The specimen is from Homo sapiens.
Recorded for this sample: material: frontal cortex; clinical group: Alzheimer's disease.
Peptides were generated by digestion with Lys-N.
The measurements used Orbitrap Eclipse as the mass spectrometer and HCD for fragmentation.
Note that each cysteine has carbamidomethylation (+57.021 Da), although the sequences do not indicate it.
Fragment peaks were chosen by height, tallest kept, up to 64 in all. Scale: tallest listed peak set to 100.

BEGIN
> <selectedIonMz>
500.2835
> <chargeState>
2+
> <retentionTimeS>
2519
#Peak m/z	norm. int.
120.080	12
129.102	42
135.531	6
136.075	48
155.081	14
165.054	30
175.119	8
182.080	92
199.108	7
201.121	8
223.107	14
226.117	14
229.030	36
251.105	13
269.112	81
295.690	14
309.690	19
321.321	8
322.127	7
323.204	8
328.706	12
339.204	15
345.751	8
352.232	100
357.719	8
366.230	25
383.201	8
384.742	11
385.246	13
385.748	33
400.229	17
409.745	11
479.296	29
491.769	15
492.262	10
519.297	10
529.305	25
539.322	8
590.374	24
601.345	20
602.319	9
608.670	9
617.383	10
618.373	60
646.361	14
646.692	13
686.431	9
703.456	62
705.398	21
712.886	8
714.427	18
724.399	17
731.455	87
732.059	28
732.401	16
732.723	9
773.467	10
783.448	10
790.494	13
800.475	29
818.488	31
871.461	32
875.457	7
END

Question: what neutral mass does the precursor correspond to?
Evaluating 2 × (m/z − 1.00728) gives 998.552 Da.

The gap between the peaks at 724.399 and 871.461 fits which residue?
The interval measures 147.062 and matches phenylalanine (F), residue mass 147.068.

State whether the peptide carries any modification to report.
Negative.

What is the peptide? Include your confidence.
  KFRSVISY, probability 99%

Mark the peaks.
y1 = 182.080, y2 = 269.112, y6 = 724.399, y7 = 871.461, b4 = 519.297, b5 = 618.373, b5++ = 309.690, b6 = 731.455, b6++ = 366.230, b7 = 818.488, b7++ = 409.745, y2-H2O = 251.105, b5-NH3 = 601.345, b6-NH3 = 714.427, b6-NH3++ = 357.719, b7-H2O = 800.475, a5 = 590.374, a6 = 703.456, a7 = 790.494, p-NH3++ = 491.769, IS internal = 201.121, F immonium = 120.080, Y immonium = 136.075